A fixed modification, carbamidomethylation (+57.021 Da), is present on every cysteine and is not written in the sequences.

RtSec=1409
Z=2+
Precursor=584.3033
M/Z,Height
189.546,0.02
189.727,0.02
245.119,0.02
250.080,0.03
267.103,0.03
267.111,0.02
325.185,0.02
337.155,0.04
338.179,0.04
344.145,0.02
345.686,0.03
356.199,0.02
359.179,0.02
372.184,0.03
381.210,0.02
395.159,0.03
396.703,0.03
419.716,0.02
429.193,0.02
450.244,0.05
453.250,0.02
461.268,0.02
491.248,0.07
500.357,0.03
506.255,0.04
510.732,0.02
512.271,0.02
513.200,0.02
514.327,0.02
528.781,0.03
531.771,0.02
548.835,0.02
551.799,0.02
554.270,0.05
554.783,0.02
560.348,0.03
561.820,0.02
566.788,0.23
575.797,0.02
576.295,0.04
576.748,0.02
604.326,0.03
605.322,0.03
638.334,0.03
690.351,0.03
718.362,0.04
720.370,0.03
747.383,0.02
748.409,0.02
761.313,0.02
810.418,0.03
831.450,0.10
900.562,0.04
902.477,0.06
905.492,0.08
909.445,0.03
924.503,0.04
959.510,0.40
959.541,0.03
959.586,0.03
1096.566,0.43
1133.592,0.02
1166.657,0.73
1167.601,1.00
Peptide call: AHGALNIAMNR (confidence 99%)
Formula: C48H82N18O14S
Monoisotopic mass: 1166.5979 Da
Precursor mass error: -5.0 ppm
Explained intensity: 49%
Backbone bonds with an ion: 8 of 10
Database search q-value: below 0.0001
Species: Caulobacter vibrioides
Measured neutral mass: 1166.592 Da
Residues whose order the peaks leave open: M9-R11
Annotated peaks: 337.155 [b4], 450.244 [b5], 491.248 [y4], 575.797 [p-NH3++], 604.326 [y5], 718.362 [y6], 748.409 [b8], 831.450 [y7], 902.477 [y8], 959.510 [y9], 1096.566 [y10], 1167.601 [p]

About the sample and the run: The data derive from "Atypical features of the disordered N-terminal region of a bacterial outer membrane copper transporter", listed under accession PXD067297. The sample was sourced from Caulobacter vibrioides NA1000. Protein cleavage by trypsin. Instrument: timsTOF Pro.